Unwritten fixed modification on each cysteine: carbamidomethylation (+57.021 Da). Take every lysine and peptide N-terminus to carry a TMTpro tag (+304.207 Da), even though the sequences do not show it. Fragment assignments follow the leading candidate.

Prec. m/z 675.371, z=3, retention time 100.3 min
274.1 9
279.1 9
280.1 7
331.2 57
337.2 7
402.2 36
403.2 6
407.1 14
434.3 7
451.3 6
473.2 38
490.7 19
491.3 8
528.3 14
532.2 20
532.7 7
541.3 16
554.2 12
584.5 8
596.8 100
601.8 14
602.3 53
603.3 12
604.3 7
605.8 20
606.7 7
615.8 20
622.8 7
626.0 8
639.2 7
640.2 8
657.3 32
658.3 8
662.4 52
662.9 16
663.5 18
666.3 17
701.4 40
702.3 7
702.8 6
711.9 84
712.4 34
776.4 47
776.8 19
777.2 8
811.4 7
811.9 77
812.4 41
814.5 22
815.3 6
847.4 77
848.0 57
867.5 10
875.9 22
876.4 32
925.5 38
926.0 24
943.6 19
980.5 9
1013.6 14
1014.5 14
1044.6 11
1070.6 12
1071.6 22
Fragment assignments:
mz,ion
274.1,y2 +VR
331.2,y3 +G
402.2,y4 +A
473.2,y5 +A
602.3,y6 +E
701.4,y7 +V
814.5,y8 +L
943.6,y9 +E
1044.6,y10 +T
867.5,b5
980.5,b6 +L
541.3,b7^2 +T
605.8,b8^2 +E
662.4,b9^2 +L
711.9,b10^2 +V
776.4,b11^2 +E
811.9,b12^2 +A
847.4,b13^2 +A
876.4,b14^2 +G
925.5,b15^2 +V
596.8,b8-H2O^2
702.8,b10-H2O^2
403.2,y4 iso1
603.3,y6 iso1
702.3,y7 iso1
815.3,y8 iso1
Ranked matches:
  FTADQLTELVEAAGVR (prob. 99%)
Modifications: only the fixed ones | Theoretical neutral mass: 2023.0911 Da | Matched intensity: 60% | Bonds covered: 11 of 15 | Source protein: S-adenosylmethionine-dependent methyltransferase (KY5_2078c, A0A291Q6G1) | Taxon: Streptomyces formicae | Residues the ladder does not order: F1-Q5

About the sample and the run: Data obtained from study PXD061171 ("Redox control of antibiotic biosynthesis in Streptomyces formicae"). The sample was taken from Streptomyces formicae. Sample conditions: material: whole-cell biomass; medium: SFM agar; time: 5 days growth. Enzyme used for proteolysis: trypsin. Fragmentation by CID; spectra measured on Orbitrap Eclipse. MS2 resolution: low (0.5 m/z tolerance).